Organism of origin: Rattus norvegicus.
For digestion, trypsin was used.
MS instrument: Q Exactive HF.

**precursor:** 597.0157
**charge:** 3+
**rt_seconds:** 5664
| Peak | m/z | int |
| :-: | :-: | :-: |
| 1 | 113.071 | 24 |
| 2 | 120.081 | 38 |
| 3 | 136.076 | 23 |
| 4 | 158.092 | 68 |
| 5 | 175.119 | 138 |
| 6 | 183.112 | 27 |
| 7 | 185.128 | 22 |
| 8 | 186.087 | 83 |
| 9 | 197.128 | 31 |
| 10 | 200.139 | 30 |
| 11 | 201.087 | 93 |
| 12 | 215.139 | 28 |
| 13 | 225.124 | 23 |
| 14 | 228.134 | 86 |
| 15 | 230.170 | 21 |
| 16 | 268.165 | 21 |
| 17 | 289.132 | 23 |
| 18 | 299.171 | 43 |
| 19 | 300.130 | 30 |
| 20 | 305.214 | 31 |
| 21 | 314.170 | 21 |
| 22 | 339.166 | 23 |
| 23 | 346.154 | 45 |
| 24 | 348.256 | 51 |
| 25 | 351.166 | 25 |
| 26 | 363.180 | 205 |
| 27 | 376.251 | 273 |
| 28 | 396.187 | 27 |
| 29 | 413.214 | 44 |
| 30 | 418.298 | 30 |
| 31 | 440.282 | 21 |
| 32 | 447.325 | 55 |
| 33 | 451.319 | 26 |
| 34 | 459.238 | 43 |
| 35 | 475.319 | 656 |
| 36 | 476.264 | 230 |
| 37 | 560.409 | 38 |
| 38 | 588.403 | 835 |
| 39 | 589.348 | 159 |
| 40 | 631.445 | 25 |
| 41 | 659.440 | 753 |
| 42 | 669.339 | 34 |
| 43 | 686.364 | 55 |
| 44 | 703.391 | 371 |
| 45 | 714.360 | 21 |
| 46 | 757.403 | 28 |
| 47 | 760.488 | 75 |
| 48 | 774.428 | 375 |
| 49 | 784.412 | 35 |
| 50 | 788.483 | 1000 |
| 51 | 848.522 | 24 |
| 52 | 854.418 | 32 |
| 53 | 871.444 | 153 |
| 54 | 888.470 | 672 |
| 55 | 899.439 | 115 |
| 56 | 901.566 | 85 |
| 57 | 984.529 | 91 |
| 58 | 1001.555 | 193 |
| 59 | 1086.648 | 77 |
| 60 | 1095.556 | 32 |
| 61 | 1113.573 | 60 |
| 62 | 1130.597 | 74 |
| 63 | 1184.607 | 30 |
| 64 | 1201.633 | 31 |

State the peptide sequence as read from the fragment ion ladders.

Precursor neutral mass is 1788.025 Da (m/z 597.0157, charge state 3+).

y series, C-terminal end first, starting from the mass of water plus a proton (19.018):
y1 175.119: +156.101 = R
y3 363.180: +188.061 = maybe G + M, or S + T; order not shown
y4 476.264: +113.084 = L/I
y5 589.348: +113.084 = L/I
y6 703.391: +114.043 = N
y7 774.428: +71.037 = A
y8 888.470: +114.042 = N
y9 1001.555: +113.085 = L/I
y10 1130.597: +129.042 = E
y11 1201.633: +71.036 = A
MH+ - last y ion: 587.40 = a gap, left open

In the b series, reading runs from the N-terminus and begins at a proton (1.007):
b1 376.251: +375.244 = A with the terminal +304.21
b2 475.319: +99.068 = V
b3 588.403: +113.084 = L/I
b4 659.440: +71.037 = A
b5 788.483: +129.043 = E
b6 901.566: +113.083 = L/I
b8 1086.648: +185.082 = maybe A + N, or G + Q; order not shown

So far the sequence reads (+304.21)-AVLAELNANLL[188.061]R, with masses in place of the unread parts. Read L as L or I.

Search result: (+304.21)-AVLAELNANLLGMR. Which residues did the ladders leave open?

GM weighs 188.062, for the gap of 188.061.
The whole peptide comes to 1788.025 Da, against 1788.025 measured.

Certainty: 0.99
Peak identities: b5 788.48; b3 588.40; b4 659.44; y8 888.47; b2 475.32; y7 774.43; y6 703.39; b1 376.25; y4 476.26; y3 363.18; y9 1001.56; y5 589.35; y8-NH3 871.44; y1 175.12; int. AE 201.09; y9-NH3 984.53; int. LN 228.13; b6 901.57; int. NA 186.09; b8 1086.65; a5 760.49; y10 1130.60; y1-NH3 158.09; y10-NH3 1113.57; a2 447.33; y6-NH3 686.36; a1 348.26; y3-NH3 346.15; int. LNAN 413.21; y4-NH3 459.24; int. LNA 299.17; a3 560.41; tag ion 305.21; y11 1201.63; int. NAN 300.13; int. LN-CO 200.14; y11-NH3 1184.61; y7-NH3 757.40; a4 631.45; y2-NH3 289.13; int. LA 185.13; int. LAE 314.17